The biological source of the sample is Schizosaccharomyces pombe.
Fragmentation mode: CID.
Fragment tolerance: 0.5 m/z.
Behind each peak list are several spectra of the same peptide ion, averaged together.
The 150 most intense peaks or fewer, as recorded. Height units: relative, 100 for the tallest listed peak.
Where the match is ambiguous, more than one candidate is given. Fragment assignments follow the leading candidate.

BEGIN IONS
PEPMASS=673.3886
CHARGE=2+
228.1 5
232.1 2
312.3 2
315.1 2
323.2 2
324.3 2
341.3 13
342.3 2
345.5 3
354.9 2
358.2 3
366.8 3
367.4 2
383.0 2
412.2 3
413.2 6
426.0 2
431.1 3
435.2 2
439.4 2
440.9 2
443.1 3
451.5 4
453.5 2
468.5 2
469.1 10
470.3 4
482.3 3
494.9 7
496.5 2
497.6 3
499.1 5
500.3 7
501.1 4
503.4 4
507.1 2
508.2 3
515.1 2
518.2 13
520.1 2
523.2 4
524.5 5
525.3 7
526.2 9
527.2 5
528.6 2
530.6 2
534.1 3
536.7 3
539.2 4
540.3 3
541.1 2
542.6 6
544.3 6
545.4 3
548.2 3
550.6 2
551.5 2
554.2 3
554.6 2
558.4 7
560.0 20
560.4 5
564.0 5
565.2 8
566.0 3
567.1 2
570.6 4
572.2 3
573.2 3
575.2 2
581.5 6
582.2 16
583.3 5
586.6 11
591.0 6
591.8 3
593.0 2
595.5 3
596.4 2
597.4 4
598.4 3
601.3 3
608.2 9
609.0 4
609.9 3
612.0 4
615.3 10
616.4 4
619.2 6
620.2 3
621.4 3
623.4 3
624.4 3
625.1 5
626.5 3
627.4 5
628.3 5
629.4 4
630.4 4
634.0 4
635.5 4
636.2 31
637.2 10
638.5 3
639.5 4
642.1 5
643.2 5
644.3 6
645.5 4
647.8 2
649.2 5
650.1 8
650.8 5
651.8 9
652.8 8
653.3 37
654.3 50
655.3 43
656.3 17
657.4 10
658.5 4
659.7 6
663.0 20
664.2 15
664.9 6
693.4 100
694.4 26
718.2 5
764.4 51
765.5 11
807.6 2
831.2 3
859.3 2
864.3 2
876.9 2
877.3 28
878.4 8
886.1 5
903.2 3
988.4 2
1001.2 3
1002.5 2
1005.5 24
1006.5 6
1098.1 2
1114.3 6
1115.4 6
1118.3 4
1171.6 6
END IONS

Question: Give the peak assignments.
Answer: 228.1 (b2) | 232.1 (y2) | 323.2 (b3-H2O) | 341.3 (b3) | 469.1 (b4) | 470.3 (b4 M+1) | 482.3 (y4) | 539.2 (y5) | 560.0 (y11^2+) | 565.2 (b5-NH3) | 582.2 (b5) | 583.3 (b5 M+1) | 586.6 (b12^2+) | 653.3 (b6) | 693.4 (y7) | 694.4 (y7 M+1) | 764.4 (y8) | 765.5 (y8 M+1) | 877.3 (y9) | 878.4 (y9 M+1) | 1005.5 (y10) | 1006.5 (y10 M+1) | 1171.6 (b12)

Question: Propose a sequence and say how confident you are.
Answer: NLLQLAPGGHLGR
ID confidence: 99%
Other candidates: -

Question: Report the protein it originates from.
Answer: Large ribosomal subunit protein uL4B (rpl401, Q9P784), residues 236 to 248 (not unique: other genes encoding it, 1).